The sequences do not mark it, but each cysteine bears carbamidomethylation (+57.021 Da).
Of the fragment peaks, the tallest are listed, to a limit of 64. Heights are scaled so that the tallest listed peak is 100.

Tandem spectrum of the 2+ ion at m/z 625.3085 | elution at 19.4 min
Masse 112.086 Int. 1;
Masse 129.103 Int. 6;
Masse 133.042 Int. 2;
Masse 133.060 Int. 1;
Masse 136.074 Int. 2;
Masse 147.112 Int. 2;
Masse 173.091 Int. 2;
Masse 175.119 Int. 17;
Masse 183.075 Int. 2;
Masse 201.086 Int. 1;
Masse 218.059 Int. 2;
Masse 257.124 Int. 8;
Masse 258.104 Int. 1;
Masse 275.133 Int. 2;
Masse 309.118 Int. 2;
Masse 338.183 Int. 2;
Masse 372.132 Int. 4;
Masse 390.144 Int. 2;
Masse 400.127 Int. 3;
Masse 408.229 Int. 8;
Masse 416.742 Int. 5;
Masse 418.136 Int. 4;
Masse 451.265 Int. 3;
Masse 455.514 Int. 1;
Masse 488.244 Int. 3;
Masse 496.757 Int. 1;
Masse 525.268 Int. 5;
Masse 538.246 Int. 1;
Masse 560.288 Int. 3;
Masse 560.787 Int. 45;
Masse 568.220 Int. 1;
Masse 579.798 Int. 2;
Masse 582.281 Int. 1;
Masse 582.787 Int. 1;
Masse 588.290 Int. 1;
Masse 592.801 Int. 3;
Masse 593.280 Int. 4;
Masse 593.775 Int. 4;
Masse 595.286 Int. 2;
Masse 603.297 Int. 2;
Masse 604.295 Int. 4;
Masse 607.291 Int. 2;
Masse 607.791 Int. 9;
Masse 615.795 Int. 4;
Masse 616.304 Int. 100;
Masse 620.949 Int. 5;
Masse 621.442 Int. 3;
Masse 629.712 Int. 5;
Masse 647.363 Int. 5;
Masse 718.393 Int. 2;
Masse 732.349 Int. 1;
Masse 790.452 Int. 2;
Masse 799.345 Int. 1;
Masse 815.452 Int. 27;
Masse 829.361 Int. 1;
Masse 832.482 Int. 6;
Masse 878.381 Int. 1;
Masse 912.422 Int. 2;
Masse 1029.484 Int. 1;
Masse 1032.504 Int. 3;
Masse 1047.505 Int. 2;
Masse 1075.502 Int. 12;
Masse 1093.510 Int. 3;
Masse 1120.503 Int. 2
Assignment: EAGCPAGRLYR
Est. probability: 99%
Next best: nothing close
Theoretical neutral mass: 1248.6033 Da; Share of listed intensity explained: 75%; Cleavages seen: 7 of 10; Precursor neutral mass: 1248.602 Da; Residues the ladder does not order: P5-R8
Interpreted peaks: {"175.119": "y1", "338.183": "y2", "451.265": "y3", "832.482": "y7", "416.742": "y7++", "496.757": "y8++", "525.268": "y9++", "560.787": "y10++", "201.086": "b2", "258.104": "b3", "418.136": "b4", "799.345": "b8", "912.422": "b9", "1075.502": "b10", "538.246": "b10++", "647.363": "y5-NH3", "718.393": "y6-NH3", "815.452": "y7-NH3", "408.229": "y7-NH3++", "488.244": "y8-NH3++", "1032.504": "y9-NH3", "183.075": "b2-H2O", "400.127": "b4-H2O", "568.220": "b6-H2O", "173.091": "a2", "390.144": "a4", "1047.505": "a10", "616.304": "precursor-H2O++", "218.059": "int(GC)", "112.086": "imm R-NH3", "133.042": "imm C(cam)", "136.074": "imm Y"}

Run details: Fragment ions were generated by HCD. Material: synthetic peptides.